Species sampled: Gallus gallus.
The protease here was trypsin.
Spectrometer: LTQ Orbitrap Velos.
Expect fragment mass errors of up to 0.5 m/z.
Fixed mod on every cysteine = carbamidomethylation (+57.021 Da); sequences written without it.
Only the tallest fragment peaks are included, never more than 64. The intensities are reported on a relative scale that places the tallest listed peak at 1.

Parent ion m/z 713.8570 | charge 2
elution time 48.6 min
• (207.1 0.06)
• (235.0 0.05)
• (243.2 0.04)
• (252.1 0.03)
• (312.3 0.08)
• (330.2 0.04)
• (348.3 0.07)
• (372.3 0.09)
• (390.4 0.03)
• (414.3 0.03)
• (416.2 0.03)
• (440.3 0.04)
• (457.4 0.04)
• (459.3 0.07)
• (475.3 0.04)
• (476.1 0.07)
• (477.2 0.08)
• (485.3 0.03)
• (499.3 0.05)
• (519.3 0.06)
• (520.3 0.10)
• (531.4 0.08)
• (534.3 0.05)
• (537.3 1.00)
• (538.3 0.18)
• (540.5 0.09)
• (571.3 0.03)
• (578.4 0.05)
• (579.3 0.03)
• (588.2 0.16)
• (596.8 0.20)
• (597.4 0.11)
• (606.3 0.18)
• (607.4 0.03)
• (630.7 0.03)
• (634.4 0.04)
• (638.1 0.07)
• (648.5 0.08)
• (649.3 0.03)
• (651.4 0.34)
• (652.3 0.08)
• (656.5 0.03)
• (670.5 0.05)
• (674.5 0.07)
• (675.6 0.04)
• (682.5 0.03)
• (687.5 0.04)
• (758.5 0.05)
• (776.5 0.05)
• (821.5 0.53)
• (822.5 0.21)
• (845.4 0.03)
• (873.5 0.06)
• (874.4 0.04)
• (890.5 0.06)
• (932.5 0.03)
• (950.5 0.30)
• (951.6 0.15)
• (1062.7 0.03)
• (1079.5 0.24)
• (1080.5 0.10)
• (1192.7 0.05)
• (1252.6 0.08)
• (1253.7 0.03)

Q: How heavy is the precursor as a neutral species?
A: The m/z less the proton mass (1.00728), all multiplied by 2, is 1425.699 Da.

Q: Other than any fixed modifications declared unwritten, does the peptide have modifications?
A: Modifications to report: none.

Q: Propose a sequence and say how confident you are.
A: SFLEEIGNPQHR
Match probability: 98%

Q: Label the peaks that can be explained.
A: 207.1 [a2] | 312.3 [y2] | 330.2 [b3-H2O] | 348.3 [b3] | 440.3 [y3] | 459.3 [b4-H2O] | 477.2 [b4] | 519.3 [y4-H2O] | 520.3 [y4-NH3] | 531.4 [y9-H2O++] | 537.3 [y4] | 538.3 [y4 13C] | 540.5 [y9++] | 578.4 [a5] | 588.2 [b5-H2O] | 596.8 [y10++] | 606.3 [b5] | 607.4 [b5 13C] | 634.4 [y5-NH3] | 651.4 [y5] | 652.3 [y5 13C] | 670.5 [y11++] | 758.5 [b7-H2O] | 776.5 [b7] | 821.5 [y7] | 822.5 [y7 13C] | 873.5 [b8-NH3] | 874.4 [b8-NH3 13C] | 890.5 [b8] | 932.5 [y8-H2O] | 950.5 [y8] | 951.6 [y8 13C] | 1079.5 [y9] | 1080.5 [y9 13C] | 1192.7 [y10] | 1252.6 [b11] | 1253.7 [b11 13C]

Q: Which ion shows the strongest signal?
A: The peak at m/z 537.3 is y4: the last 4 residues (PQHR), charge 1+.